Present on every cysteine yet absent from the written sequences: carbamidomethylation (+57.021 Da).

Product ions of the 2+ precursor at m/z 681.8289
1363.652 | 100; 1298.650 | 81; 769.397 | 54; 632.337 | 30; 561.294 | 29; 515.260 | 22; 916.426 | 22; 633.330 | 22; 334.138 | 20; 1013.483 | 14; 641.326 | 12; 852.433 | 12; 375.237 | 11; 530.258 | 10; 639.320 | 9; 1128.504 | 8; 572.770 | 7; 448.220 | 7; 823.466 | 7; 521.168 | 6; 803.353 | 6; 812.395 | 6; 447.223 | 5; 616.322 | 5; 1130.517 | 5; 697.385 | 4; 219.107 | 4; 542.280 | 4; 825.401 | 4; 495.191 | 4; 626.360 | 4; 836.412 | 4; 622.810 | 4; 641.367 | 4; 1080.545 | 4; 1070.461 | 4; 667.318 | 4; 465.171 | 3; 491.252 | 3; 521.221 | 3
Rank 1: AFDLM(+15.99)HAGESIR
Reliability: firm
Molecular formula: C58H91N17O19S; Explained intensity: 41%; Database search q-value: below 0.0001; Taxon: Caulobacter vibrioides; Observed mass: 1361.643 Da; Order not fixed by the main ion series: A1-F2, G8-E9, S10-R12
Ion assignments:
| m/z | ion |
|---|---|
| 334.138 | b3 |
| 375.237 | y3 |
| 447.223 | b4 |
| 515.260 | y9^2 |
| 530.258 | b5-CH4SO |
| 561.294 | y5 |
| 572.770 | y10^2 |
| 632.337 | y6 |
| 667.318 | b6-CH4SO |
| 769.397 | y7 |
| 852.433 | y8-CH4SO |
| 916.426 | y8 |
| 1080.545 | y10-CH4SO |

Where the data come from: Sample from Caulobacter vibrioides NA1000. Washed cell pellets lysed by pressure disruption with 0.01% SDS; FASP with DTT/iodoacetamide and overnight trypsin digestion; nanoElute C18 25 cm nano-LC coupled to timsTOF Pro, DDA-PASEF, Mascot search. Sample conditions: strain: NA1000; material: whole cells. Enzyme: trypsin. The experiment used timsTOF Pro as its mass spectrometer.